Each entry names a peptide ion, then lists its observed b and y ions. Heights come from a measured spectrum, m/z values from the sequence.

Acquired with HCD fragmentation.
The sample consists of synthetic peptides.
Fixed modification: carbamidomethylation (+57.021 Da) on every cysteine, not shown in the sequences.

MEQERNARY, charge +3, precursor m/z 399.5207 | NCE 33
m=182.081 h=4 <y1>
m=261.090 h=2 <b2>
m=338.182 h=3 <y2>
m=340.185 h=9 <y5 2+>
m=404.707 h=7 <y6 2+>
m=409.219 h=6 <y3>
m=468.736 h=43 <y7 2+>
m=523.262 h=10 <y4>
m=533.257 h=100 <y8 2+>

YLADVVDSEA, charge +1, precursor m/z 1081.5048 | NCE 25
m=277.155 h=11 <b2>
m=306.130 h=4 <y3>
m=348.192 h=8 <b3>
m=421.157 h=4 <y4>
m=463.219 h=49 <b4>
m=520.225 h=15 <y5>
m=562.287 h=100 <b5>
m=619.293 h=8 <y6>
m=661.356 h=61 <b6>
m=734.320 h=4 <y7>
m=776.383 h=44 <b7>
m=805.357 h=8 <y8>
m=863.415 h=25 <b8>
m=918.441 h=1 <y9>
m=992.457 h=36 <b9>

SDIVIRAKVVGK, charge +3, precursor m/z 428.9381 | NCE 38
m=147.113 h=35 <y1>
m=203.066 h=34 <b2>
m=204.134 h=100 <y2>
m=303.203 h=31 <y3>
m=316.150 h=7 <b3>
m=379.256 h=3 <y7 2+>
m=402.271 h=7 <y4>
m=435.798 h=18 <y8 2+>
m=485.332 h=38 <y9 2+>
m=541.874 h=17 <y10 2+>
m=599.388 h=6 <y11 2+>
m=601.403 h=4 <y6>
m=757.504 h=5 <y7>
m=870.588 h=10 <y8>
m=883.536 h=2 <b8>
m=969.657 h=7 <y9>

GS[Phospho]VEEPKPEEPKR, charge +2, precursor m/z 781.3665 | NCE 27
m=175.119 h=27 <y1>
m=400.267 h=31 <y3>
m=453.138 h=5 <b4>
m=490.780 h=30 <y8 2+>
m=529.309 h=15 <y4>
m=555.301 h=23 <y9 2+>
m=582.181 h=6 <b5>
m=619.822 h=15 <y10 2+>
m=669.357 h=35 <y11 2+>
m=755.405 h=65 <y6>
m=883.500 h=6 <y7>
m=980.552 h=100 <y8>
m=1109.595 h=12 <y9>

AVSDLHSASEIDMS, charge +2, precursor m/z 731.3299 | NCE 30
m=106.050 h=3 <y1>
m=171.113 h=34 <b2>
m=237.090 h=41 <y2>
m=258.145 h=4 <b3>
m=352.117 h=7 <y3>
m=373.172 h=4 <b4>
m=391.196 h=1 <b8 2+>
m=434.712 h=2 <b9 2+>
m=465.201 h=2 <y4>
m=486.256 h=5 <b5>
m=499.233 h=10 <b10 2+>
m=555.775 h=3 <b11 2+>
m=613.288 h=14 <b12 2+>
m=623.315 h=22 <b6>
m=710.347 h=14 <b7>
m=781.384 h=20 <b8>
m=868.416 h=14 <b9>
m=997.458 h=55 <b10>
m=1110.543 h=23 <b11>
m=1225.570 h=100 <b12>
m=1291.547 h=6 <y12>

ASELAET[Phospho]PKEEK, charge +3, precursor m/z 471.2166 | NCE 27
m=147.113 h=14 <y1>
m=159.076 h=30 <b2>
m=276.155 h=20 <y2>
m=288.119 h=11 <b3>
m=315.676 h=10 <y5 2+>
m=401.203 h=6 <b4>
m=405.198 h=5 <y3>
m=406.184 h=6 <y6 2+>
m=506.223 h=94 <y8 2+>
m=562.765 h=100 <y9 2+>
m=627.287 h=36 <y10 2+>
m=630.346 h=33 <y5>
m=670.803 h=50 <y11 2+>
m=811.360 h=8 <y6>
m=940.402 h=11 <y7>
m=1011.439 h=20 <y8>
m=1124.523 h=7 <y9>

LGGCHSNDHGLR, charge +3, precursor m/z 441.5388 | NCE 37
m=171.113 h=12 <b2>
m=175.119 h=30 <y1>
m=228.134 h=2 <b3>
m=241.645 h=9 <y4 2+>
m=288.203 h=6 <y2>
m=299.159 h=2 <y5 2+>
m=345.224 h=45 <y3>
m=356.180 h=2 <y6 2+>
m=399.696 h=11 <y7 2+>
m=468.226 h=32 <y8 2+>
m=482.283 h=100 <y4>
m=548.241 h=5 <y9 2+>
m=576.752 h=7 <y10 2+>
m=597.310 h=10 <y5>
m=605.263 h=21 <y11 2+>
m=711.353 h=23 <y6>
m=798.385 h=70 <y7>
m=841.326 h=2 <b8>
m=935.444 h=17 <y8>

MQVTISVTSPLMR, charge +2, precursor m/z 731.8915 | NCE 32
m=175.119 h=8 <y1>
m=260.106 h=85 <b2>
m=359.175 h=21 <b3>
m=460.222 h=10 <b4>
m=516.296 h=10 <y4>
m=552.808 h=2 <y10 2+>
m=573.307 h=2 <b5>
m=603.328 h=12 <y5>
m=660.339 h=3 <b6>
m=704.376 h=45 <y6>
m=759.407 h=1 <b7>
m=803.444 h=46 <y7>
m=860.455 h=1 <b8>
m=890.476 h=100 <y8>
m=1003.560 h=29 <y9>
m=1104.608 h=57 <y10>
m=1203.677 h=42 <y11>

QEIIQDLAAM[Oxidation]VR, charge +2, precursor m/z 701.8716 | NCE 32
m=175.119 h=14 <y1>
m=258.108 h=99 <b2>
m=274.187 h=10 <y2>
m=371.193 h=72 <b3>
m=421.223 h=13 <y3>
m=460.237 h=4 <y8 2+>
m=484.277 h=9 <b4>
m=492.260 h=34 <y4>
m=516.779 h=2 <y9 2+>
m=563.297 h=49 <y5>
m=676.381 h=46 <y6>
m=791.408 h=74 <y7>
m=919.467 h=100 <y8>
m=1032.551 h=71 <y9>
m=1145.635 h=35 <y10>
m=1274.677 h=6 <y11>

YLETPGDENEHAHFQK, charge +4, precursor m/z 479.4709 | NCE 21
m=147.113 h=1 <y1>
m=277.155 h=23 <b2>
m=380.512 h=2 <y9 3+>
m=384.201 h=2 <y6 2+>
m=406.197 h=8 <b3>
m=418.855 h=6 <y10 3+>
m=422.240 h=2 <y3>
m=448.722 h=2 <y7 2+>
m=470.213 h=100 <y12 3+>
m=503.895 h=15 <y13 3+>
m=505.744 h=15 <y8 2+>
m=507.245 h=20 <b4>
m=546.910 h=3 <y14 3+>
m=547.571 h=1 <b14 3+>
m=570.265 h=16 <y9 2+>
m=584.604 h=3 <y15 3+>
m=627.779 h=22 <y10 2+>
m=630.336 h=1 <y5>
m=656.289 h=36 <y11 2+>
m=661.319 h=2 <b6>
m=704.816 h=39 <y12 2+>
m=755.339 h=5 <y13 2+>
m=776.346 h=2 <b7>

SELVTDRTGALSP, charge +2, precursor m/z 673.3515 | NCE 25
m=116.071 h=99 <y1>
m=203.103 h=100 <y2>
m=217.082 h=38 <b2>
m=316.187 h=3 <y3>
m=330.166 h=51 <b3>
m=429.234 h=16 <b4>
m=515.762 h=14 <b10 2+>
m=530.282 h=4 <b5>
m=545.293 h=2 <y6>
m=565.314 h=4 <y11 2+>
m=572.304 h=18 <b11 2+>
m=615.820 h=40 <b12 2+>
m=801.410 h=4 <b7>
m=816.421 h=7 <y8>
m=902.458 h=5 <b8>
m=917.469 h=35 <y9>
m=959.479 h=4 <b9>
m=1016.537 h=17 <y10>
m=1030.516 h=20 <b10>
m=1129.621 h=8 <y11>
m=1143.600 h=57 <b11>
m=1230.632 h=59 <b12>